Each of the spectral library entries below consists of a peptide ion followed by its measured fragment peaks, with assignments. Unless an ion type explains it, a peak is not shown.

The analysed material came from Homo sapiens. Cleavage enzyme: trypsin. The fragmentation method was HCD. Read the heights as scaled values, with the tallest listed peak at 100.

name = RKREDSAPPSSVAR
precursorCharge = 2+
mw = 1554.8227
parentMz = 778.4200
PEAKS
157.108 | 2% y1-18
175.118 | 7% y1
285.202 | 1% b2
441.302 | 8% b3
570.347 | 1% b4
636.318 | 2% y12^2+
668.344 | 4% b5-17
685.371 | 11% b5
691.360 | 3% b13^2+
696.363 | 2% y7-17
700.365 | 22% y13^2+
713.393 | 4% y7
769.410 | 46% prec-18^2+
769.904 | 100% prec-17^2+
784.425 | 2% y8
826.414 | 1% b7-17
843.440 | 2% b7
853.447 | 1% y9-18
871.459 | 17% y9
969.458 | 1% y10-17
986.486 | 5% y10
1097.515 | 4% y11-18
1115.527 | 3% y11
1381.710 | 2% b13
1399.721 | 1% y13
END
P(correct): 90%